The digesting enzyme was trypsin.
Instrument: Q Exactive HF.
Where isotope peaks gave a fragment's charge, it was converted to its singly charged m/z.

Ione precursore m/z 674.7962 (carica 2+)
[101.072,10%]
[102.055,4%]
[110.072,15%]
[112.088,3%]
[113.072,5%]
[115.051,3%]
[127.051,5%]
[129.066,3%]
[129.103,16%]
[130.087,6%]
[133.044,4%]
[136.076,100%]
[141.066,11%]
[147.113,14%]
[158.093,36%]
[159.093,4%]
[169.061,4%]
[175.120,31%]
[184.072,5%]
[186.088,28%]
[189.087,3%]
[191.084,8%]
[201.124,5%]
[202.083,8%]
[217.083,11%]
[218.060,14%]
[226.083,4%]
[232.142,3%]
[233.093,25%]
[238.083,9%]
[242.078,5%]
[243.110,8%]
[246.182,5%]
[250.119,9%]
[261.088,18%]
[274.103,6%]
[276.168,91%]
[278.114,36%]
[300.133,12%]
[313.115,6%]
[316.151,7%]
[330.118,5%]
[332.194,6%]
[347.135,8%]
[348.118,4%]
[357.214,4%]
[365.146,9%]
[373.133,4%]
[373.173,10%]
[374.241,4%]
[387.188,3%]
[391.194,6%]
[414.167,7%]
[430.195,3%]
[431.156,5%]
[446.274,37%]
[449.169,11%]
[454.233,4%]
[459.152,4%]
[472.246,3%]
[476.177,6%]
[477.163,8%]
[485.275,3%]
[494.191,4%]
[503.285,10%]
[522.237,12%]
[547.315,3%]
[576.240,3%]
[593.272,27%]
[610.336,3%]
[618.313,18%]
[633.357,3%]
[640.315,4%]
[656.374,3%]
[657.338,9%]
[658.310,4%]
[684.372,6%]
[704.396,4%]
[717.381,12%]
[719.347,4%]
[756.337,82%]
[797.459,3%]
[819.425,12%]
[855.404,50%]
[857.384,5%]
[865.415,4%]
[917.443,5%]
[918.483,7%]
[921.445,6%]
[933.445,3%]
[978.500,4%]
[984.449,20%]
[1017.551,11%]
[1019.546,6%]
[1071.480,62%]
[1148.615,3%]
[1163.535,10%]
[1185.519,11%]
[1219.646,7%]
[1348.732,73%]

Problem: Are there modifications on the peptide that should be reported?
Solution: No.

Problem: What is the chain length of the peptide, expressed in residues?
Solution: The peptide has 11 residues.

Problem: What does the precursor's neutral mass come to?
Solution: Applying (m/z − 1.00728) × 2 yields 1347.578 Da.

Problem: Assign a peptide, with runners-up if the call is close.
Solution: YNSEVYAMDTR
Reliability: 99%

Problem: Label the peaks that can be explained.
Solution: 136.076 -> imm Y | 276.168 -> y2 | 756.337 -> y6 | 1071.480 -> y9 | 855.404 -> y7 | 278.114 -> b2 | 158.093 -> y1-NH3 | 175.120 -> y1 | 593.272 -> y5 | 984.449 -> y8 | 261.088 -> b2-NH3 | 522.237 -> y4 | 1185.519 -> y10 | 217.083 -> SE internal | 250.119 -> a2 | 365.146 -> b3 | 347.135 -> b3-H2O | 477.163 -> b4-NH3 | 202.083 -> NS internal | 316.151 -> SEV internal | 476.177 -> b4-H2O | 391.194 -> y3 | 184.072 -> NS-H2O internal | 348.118 -> b3-NH3 | 102.055 -> imm E | 494.191 -> b4 | 112.088 -> imm R-NH3 | 430.195 -> NSEV internal | 189.087 -> SE-CO internal

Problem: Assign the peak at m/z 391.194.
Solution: Identity of m/z 391.194: y3 - the last 3 residues (DTR), charge 1+.

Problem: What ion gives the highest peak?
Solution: The ion at m/z 136.076 is imm Y, corresponding to the immonium ion of tyrosine.